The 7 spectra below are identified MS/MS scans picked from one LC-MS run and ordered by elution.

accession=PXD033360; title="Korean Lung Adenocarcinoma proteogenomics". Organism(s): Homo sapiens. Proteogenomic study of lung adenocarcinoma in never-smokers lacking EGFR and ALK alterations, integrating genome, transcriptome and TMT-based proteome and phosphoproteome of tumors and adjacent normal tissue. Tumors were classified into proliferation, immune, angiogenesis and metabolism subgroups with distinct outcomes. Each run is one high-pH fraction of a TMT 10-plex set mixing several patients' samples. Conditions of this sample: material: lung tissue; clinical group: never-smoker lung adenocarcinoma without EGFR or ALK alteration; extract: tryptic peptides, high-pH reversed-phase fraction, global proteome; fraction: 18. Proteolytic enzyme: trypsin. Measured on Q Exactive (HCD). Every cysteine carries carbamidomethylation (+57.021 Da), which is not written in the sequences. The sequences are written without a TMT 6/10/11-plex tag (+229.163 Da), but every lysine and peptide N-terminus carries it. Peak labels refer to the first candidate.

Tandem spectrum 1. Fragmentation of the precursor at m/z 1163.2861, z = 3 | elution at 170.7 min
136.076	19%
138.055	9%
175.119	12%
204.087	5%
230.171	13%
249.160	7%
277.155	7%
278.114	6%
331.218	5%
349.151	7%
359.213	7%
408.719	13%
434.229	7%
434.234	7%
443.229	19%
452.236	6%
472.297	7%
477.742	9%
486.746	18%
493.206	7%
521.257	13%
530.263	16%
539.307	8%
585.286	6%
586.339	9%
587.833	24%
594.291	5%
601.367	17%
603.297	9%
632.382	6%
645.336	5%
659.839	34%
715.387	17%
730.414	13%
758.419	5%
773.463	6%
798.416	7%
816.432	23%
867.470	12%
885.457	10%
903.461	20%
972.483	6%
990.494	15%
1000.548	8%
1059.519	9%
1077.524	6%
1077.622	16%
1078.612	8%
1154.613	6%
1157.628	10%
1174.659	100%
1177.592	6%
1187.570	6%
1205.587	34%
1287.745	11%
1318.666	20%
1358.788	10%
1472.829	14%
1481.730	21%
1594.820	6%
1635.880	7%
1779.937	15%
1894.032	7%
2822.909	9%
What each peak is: 136.076 = immonium Y; 175.119 = y(1); 230.171 = tag ion; 249.160 = int. LY-CO; 277.155 = int. LY; 278.114 = int. YN; 331.218 = a(1); 349.151 = int. YNA; 359.213 = b(1); 434.234 = y(7)(2+); 472.297 = b(2); 539.307 = y(9)(2+); 586.339 = b(3); 587.833 = y(10)(2+); 601.367 = y(5); 645.336 = int. PPLHEA; 715.387 = b(4); 730.414 = y(6); 798.416 = b(5)-H2O; 816.432 = b(5); 867.470 = y(7); 885.457 = b(6)-H2O; 903.461 = b(6); 972.483 = b(7)-H2O; 990.494 = b(7); 1059.519 = b(8)-H2O; 1077.524 = b(8); 1157.628 = y(10)-NH3; 1174.659 = y(10); 1177.592 = a(9); 1187.570 = b(9)-H2O; 1205.587 = b(9); 1287.745 = y(11); 1318.666 = b(10); 1358.788 = y(12); 1472.829 = y(13); 1481.730 = b(11); 1594.820 = b(12); 1635.880 = y(14); 1779.937 = y(16)
Interpretation: EINETSSSQLYLLGSYNALPPLHEALLER picked at isotope +1 (confidence 99%)

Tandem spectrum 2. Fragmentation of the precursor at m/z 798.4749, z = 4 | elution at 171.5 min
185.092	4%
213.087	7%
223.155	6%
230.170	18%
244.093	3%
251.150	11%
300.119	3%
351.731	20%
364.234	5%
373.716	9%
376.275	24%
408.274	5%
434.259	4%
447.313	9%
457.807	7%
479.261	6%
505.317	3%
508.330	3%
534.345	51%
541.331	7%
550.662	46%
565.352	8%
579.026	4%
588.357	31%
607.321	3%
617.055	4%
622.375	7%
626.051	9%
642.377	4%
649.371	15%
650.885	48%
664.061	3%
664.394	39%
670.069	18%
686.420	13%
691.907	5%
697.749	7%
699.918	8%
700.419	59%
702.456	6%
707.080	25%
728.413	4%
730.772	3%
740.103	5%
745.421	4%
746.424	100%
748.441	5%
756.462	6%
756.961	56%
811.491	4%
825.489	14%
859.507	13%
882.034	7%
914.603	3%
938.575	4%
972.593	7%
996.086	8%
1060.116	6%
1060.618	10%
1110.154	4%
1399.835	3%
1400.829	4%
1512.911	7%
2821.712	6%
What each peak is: 185.092 = int. PD-CO; 213.087 = int. PD; 223.155 = int. IH-CO; 230.170 = tag ion; 244.093 = int. DQ; 251.150 = int. IH; 300.119 = int. PDS; 351.731 = b(2)(2+); 364.234 = int. IHL; 373.716 = y(5)(2+); 376.275 = y(1); 408.274 = b(3)(2+); 447.313 = y(2); 457.807 = b(4)(2+); 479.261 = int. HLID; 508.330 = b(5)(2+); 534.345 = y(3); 550.662 = b(11)(3+); 565.352 = b(6)(2+); 588.357 = b(12)(3+); 622.375 = b(7)(2+); 626.051 = b(13)(3+); 642.377 = b(8)-NH3(2+); 649.371 = y(4); 650.885 = b(8)(2+); 664.394 = b(14)(3+); 691.907 = b(9)-NH3(2+); 700.419 = b(9)(2+); 702.456 = b(2); 707.080 = b(15)(3+); 728.413 = y(5)-H2O; 740.103 = b(16)(3+); 746.424 = y(5); 748.441 = b(10)-NH3(2+); 756.961 = b(10)(2+); 825.489 = b(11)(2+); 859.507 = y(6); 882.034 = b(12)(2+); 914.603 = b(4); 938.575 = b(13)(2+); 972.593 = y(7); 996.086 = b(14)(2+); 1060.116 = b(15)(2+); 1060.618 = b(15)(2+) iso1; 1399.835 = b(9); 1400.829 = b(9) iso1; 1512.911 = b(10)
Interpretation: KDIVTNNGVIHLIDQVLIPDSAK picked at isotope +1 (confidence 95%)

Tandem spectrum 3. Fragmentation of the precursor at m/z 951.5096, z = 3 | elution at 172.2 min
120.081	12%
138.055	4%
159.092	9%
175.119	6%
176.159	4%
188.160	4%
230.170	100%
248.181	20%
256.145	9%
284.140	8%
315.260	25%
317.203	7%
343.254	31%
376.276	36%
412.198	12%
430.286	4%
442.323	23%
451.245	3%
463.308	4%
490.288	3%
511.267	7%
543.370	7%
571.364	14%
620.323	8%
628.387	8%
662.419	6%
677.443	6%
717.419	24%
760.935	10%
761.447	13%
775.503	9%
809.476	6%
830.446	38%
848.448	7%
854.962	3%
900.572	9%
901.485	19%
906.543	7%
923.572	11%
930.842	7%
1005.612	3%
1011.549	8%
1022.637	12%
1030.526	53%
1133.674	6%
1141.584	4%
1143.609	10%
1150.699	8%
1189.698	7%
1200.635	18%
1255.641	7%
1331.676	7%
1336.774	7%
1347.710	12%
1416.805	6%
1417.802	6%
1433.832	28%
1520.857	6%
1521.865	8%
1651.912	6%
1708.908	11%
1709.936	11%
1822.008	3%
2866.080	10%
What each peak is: 120.081 = immonium F; 159.092 = immonium W; 230.170 = tag ion; 256.145 = int. PW-CO; 284.140 = int. PW; 315.260 = a(1); 343.254 = b(1); 376.276 = y(1); 412.198 = int. PWQ; 442.323 = b(2); 511.267 = int. PWQV; 543.370 = a(3); 571.364 = b(3); 628.387 = b(4); 662.419 = y(3)-NH3; 717.419 = y(9)(2+); 760.935 = y(10)(2+); 775.503 = y(4)-NH3; 830.446 = b(6); 854.962 = y(12)(2+); 901.485 = b(7); 906.543 = y(5)-NH3; 923.572 = y(5); 1005.612 = y(6)-NH3; 1011.549 = y(15)(2+); 1022.637 = y(6); 1030.526 = b(8); 1133.674 = y(7)-NH3; 1143.609 = b(9); 1150.699 = y(7); 1200.635 = b(10); 1331.676 = b(11); 1336.774 = y(8); 1416.805 = y(9)-NH3; 1417.802 = y(9)-NH3 iso1; 1433.832 = y(9); 1520.857 = y(10); 1521.865 = y(10) iso1; 1651.912 = y(11); 1822.008 = y(13)
Interpretation: IVEGSDAEIGMSPWQVMLFRK picked at isotope +1 (confidence 99%)

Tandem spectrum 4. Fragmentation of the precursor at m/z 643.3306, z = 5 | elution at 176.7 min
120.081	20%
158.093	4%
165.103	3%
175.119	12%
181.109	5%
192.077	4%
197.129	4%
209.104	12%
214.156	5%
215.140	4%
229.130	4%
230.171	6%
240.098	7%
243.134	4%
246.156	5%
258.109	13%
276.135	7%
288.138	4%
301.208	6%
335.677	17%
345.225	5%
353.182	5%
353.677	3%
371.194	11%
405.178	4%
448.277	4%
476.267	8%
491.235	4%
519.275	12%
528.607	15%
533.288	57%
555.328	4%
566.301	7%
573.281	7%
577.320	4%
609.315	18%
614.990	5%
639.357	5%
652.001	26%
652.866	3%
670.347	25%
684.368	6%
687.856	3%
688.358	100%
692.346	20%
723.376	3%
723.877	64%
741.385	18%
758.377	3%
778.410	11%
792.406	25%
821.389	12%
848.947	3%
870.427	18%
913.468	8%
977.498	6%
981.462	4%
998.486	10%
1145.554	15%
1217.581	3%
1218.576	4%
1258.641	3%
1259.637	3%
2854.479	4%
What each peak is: 120.081 = immonium F; 158.093 = y(1)-NH3; 175.119 = y(1); 181.109 = int. AH-CO; 209.104 = int. AH; 215.140 = int. EL-CO; 229.130 = y(2)-NH3; 230.171 = tag ion; 240.098 = int. EQ-H2O; 243.134 = int. EL; 246.156 = y(2); 258.109 = int. EQ; 276.135 = int. FQ; 288.138 = int. GMV; 301.208 = b(1); 335.677 = y(6)(2+); 345.225 = y(3); 371.194 = y(7)(2+); 405.178 = int. FQE; 448.277 = b(2); 476.267 = y(4); 491.235 = y(9)-NH3(2+); 528.607 = b(12)(3+); 533.288 = y(5); 566.301 = b(13)(3+); 573.281 = y(10)(2+); 577.320 = b(3); 609.315 = b(14)(3+); 652.001 = b(15)(3+); 670.347 = y(6); 688.358 = b(10)(2+); 692.346 = b(4); 723.877 = b(11)(2+); 741.385 = y(7); 758.377 = y(13)(2+); 792.406 = b(12)(2+); 821.389 = b(5); 848.947 = b(13)(2+); 870.427 = y(8); 913.468 = b(14)(2+); 977.498 = b(15)(2+); 981.462 = y(9)-NH3; 998.486 = y(9); 1145.554 = y(10); 1258.641 = y(11); 1259.637 = y(11) iso1
Interpretation: AFEDELRGLDAHLEQIFQEAHGMVAR picked at isotope +1 (confidence 99%)

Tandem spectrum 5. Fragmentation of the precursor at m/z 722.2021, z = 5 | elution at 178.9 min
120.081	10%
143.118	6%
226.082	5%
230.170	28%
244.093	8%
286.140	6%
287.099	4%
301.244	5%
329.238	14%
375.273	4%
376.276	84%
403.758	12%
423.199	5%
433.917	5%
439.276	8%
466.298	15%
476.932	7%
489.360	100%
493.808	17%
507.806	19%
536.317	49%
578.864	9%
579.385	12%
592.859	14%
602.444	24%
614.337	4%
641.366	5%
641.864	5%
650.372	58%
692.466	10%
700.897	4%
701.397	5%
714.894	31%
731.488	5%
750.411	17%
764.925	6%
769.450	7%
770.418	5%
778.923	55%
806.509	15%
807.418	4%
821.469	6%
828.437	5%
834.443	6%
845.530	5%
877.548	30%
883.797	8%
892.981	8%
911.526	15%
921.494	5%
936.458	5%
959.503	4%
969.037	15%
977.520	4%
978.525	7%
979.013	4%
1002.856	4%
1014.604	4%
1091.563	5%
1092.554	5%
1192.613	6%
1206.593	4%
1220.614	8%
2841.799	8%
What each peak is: 120.081 = immonium F; 226.082 = int. NE-H2O; 230.170 = tag ion; 244.093 = int. NE; 286.140 = int. GLD; 287.099 = int. DGGG; 301.244 = a(1); 329.238 = b(1); 376.276 = y(1); 403.758 = b(5)(2+); 423.199 = int. HGLD; 433.917 = b(10)(3+); 439.276 = b(6)(2+); 466.298 = b(2); 476.932 = b(11)(3+); 489.360 = y(2); 507.806 = b(7)(2+); 536.317 = b(8)(2+); 579.385 = b(3); 592.859 = b(9)(2+); 602.444 = y(3); 641.366 = b(10)-H2O(2+); 641.864 = b(10)-NH3(2+); 650.372 = b(10)(2+); 692.466 = b(4); 714.894 = b(11)(2+); 731.488 = y(4); 750.411 = b(12)(2+); 769.450 = y(10)(2+); 778.923 = b(13)(2+); 806.509 = b(5); 834.443 = b(22)(3+); 845.530 = y(5); 877.548 = b(6); 892.981 = b(15)(2+); 911.526 = y(14)(2+); 921.494 = b(16)(2+); 969.037 = y(15)(2+); 1014.604 = b(7)
Interpretation: VHLLNAHGLDEAGIDGGGIFREFLNELLK picked at isotope +1 (confidence 99%)

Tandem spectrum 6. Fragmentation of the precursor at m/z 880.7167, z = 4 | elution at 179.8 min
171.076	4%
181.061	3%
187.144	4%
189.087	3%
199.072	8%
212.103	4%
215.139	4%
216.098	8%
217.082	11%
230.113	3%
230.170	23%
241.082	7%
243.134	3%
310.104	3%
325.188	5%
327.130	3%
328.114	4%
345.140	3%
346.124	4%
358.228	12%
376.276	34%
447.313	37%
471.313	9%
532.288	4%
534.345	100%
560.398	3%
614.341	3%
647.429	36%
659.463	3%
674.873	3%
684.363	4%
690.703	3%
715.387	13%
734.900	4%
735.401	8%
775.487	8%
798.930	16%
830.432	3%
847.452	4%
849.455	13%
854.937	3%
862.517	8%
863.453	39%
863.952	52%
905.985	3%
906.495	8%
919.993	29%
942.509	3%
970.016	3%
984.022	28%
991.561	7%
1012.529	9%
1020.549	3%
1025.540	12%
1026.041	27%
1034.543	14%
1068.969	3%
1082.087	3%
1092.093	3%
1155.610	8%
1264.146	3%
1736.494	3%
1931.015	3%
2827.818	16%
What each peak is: 187.144 = int. TL-CO; 189.087 = int. ES-CO; 199.072 = int. ES-H2O; 212.103 = int. QT-H2O; 215.139 = int. TL; 216.098 = int. SQ; 217.082 = int. ES; 230.113 = int. QT; 230.170 = tag ion; 243.134 = int. LE; 327.130 = int. ESQ-H2O; 328.114 = int. ESE-H2O; 345.140 = int. ESQ; 346.124 = int. ESE; 358.228 = b(1); 376.276 = y(1); 447.313 = y(2); 471.313 = b(2); 534.345 = y(3); 647.429 = y(4); 715.387 = b(4); 734.900 = b(10)(2+); 735.401 = b(10)(2+) iso1; 775.487 = y(5); 798.930 = b(11)(2+); 854.937 = b(12)-NH3(2+); 862.517 = y(6); 863.453 = b(12)(2+); 863.952 = b(12)(2+) iso1; 919.993 = b(13)(2+); 942.509 = b(6); 984.022 = b(14)(2+); 991.561 = y(7); 1025.540 = b(15)-H2O(2+); 1026.041 = b(15)-NH3(2+); 1034.543 = b(15)(2+); 1082.087 = b(16)-H2O(2+); 1155.610 = b(17)(2+)
Interpretation: QLEDNIQRLEQEIQTLESEESQISAK picked at isotope +3 (confidence 99%)

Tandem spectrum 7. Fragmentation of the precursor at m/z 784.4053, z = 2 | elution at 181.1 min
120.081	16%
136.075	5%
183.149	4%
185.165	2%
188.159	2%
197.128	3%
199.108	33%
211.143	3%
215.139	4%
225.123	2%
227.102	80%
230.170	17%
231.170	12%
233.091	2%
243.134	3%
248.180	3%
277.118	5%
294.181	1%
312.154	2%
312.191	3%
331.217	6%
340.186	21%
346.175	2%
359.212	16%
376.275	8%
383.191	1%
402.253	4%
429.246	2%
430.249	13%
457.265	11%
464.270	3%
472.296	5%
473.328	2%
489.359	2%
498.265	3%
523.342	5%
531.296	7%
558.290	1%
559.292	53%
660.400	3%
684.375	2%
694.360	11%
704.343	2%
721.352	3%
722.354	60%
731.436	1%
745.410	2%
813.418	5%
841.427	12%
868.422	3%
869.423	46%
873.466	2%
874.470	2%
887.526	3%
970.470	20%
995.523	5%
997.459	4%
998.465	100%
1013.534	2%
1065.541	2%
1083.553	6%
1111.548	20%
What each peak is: 120.081 = immonium F; 136.075 = immonium Y; 183.149 = int. LP-CO; 199.108 = int. PE-CO; 211.143 = int. LP; 215.139 = int. EL-CO; 225.123 = int. EL-H2O; 227.102 = int. PE; 230.170 = tag ion; 231.170 = y(2); 243.134 = int. EL; 277.118 = int. FE; 331.217 = a(1); 340.186 = int. ELP; 359.212 = b(1); 402.253 = a(2); 430.249 = b(2); 457.265 = y(4); 531.296 = a(3); 559.292 = b(3); 694.360 = a(4); 704.343 = b(4)-H2O; 722.354 = b(4); 841.427 = a(5); 869.423 = b(5); 970.470 = a(6); 998.465 = b(6); 1083.553 = a(7); 1111.548 = b(7)
Interpretation: EAEYFELPELV (confidence 99%)